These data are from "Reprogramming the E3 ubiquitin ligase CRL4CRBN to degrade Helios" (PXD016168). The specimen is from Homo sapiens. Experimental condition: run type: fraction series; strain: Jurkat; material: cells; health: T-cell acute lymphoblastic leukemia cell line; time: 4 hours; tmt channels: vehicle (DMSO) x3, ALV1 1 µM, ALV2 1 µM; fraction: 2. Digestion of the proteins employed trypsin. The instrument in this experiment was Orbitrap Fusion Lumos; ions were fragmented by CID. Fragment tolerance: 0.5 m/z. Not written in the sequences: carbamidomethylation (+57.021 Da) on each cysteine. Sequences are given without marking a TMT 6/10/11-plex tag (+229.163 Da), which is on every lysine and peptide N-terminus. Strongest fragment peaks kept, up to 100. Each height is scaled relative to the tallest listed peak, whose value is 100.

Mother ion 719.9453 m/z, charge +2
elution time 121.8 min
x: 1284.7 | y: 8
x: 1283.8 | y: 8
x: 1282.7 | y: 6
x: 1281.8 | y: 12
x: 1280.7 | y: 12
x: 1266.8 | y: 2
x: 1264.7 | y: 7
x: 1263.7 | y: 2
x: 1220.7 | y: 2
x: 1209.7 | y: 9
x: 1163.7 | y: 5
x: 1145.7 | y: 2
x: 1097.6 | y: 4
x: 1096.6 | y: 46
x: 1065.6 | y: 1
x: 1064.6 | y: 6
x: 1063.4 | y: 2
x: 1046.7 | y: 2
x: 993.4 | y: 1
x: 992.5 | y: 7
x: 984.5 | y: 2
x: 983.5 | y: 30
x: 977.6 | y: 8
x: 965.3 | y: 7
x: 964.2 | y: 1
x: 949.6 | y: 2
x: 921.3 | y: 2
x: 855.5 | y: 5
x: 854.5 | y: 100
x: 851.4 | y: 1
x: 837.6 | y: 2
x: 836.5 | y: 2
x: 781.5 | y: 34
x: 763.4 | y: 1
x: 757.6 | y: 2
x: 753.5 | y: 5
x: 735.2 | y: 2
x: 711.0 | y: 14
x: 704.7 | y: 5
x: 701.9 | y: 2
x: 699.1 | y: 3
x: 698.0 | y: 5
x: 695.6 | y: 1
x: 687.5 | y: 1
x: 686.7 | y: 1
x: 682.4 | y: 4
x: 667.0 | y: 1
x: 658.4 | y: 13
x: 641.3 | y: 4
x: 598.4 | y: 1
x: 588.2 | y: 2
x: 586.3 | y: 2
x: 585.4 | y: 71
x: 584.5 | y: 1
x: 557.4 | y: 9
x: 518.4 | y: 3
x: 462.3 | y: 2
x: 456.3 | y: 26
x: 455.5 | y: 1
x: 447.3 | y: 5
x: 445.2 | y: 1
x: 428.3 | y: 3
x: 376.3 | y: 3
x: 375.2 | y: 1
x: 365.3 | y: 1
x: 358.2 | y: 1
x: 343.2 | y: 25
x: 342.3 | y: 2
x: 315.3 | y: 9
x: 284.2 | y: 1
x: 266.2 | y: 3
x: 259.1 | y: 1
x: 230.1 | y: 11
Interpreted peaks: 854.5 -> y8; 585.4 -> b3; 1096.6 -> y10; 781.5 -> b5; 983.5 -> y9; 456.3 -> b2; 343.2 -> b1; 711.0 -> prec-H2O++; 658.4 -> y6; 315.3 -> a1; 557.4 -> a3; 977.6 -> b7; 1264.7 -> b10; 1064.6 -> b8; 753.5 -> a5; 1163.7 -> b9; 855.5 -> y8 isotope; 682.4 -> b4; 641.3 -> y6-NH3; 1097.6 -> y10 isotope; 428.3 -> a2; 757.6 -> y7; 1046.7 -> b8-H2O; 462.3 -> y4; 949.6 -> a7; 984.5 -> y9 isotope; 586.3 -> b3 isotope; 375.2 -> y3; 1065.6 -> b8 isotope
Hits:
- LLEPVPVSVTR, probability 0.99
Modified residues: only the fixed ones; Calculated mass: 1437.8758 Da; Error: +0.2 ppm; Backbone bonds with an ion: 9 of 10; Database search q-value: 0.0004; Protein: Archaemetzincin-2 (AMZ2, Q86W34); Measured neutral mass: 1437.876 Da